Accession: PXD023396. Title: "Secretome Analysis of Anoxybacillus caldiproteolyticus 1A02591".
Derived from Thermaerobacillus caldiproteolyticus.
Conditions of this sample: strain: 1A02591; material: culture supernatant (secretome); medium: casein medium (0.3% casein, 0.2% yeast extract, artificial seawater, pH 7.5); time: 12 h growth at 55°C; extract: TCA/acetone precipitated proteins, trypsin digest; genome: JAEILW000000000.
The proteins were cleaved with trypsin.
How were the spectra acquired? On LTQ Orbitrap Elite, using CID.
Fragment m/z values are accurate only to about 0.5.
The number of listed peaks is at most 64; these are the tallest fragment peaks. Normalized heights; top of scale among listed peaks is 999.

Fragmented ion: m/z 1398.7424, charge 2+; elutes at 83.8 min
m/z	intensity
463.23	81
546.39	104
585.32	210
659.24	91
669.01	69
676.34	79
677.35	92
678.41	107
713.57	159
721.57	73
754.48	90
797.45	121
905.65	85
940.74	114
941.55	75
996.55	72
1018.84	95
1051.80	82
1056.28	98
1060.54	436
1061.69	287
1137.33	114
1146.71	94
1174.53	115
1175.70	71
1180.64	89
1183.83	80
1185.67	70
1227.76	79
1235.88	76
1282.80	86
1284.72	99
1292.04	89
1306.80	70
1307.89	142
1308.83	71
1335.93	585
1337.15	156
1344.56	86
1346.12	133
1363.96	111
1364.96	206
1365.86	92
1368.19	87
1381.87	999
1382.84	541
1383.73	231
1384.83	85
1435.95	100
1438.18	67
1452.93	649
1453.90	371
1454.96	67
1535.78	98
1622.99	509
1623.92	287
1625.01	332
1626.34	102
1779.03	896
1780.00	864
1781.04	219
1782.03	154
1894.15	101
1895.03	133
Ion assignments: 585.32 [y5]; 713.57 [y6 +K]; 940.74 [y8 +NI]; 1183.83 [y10 +QD]; 1284.72 [y11 +T]; 1381.87 [y12 +P]; 1452.93 [y13 +A]; 1622.99 [y15 +GI]; 1779.03 [y17 +GV]; 1894.15 [y18 +N[Deamidated]]; 1060.54 [y20^2 +PE]; 1292.04 [y24^2]; 677.35 [b6]; 1174.53 [b11]; 1051.80 [y20-18^2]; 1282.80 [y24-18^2]; 546.39 [b5-18]; 941.55 [y8 M+1]; 1175.70 [b11 M+1]; 1382.84 [y12 M+1]; 1453.90 [y13 M+1]; 1623.92 [y15 M+1]; 1780.00 [y17 M+1]; 1895.03 [y18 M+1]
Top hit: TIEYGLPEN[Deamidated]GVGIAPTQDNIKPEVLK [0.85]
Molecular formula: C125H202N30O42
Calculated mass: 2795.4593 Da
Intensity explained: 59%
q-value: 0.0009
Protein match: Basic membrane protein A (HNR31_003371, A0A7V9Z9M9)
Protein's organism: Thermaerobacillus caldiproteolyticus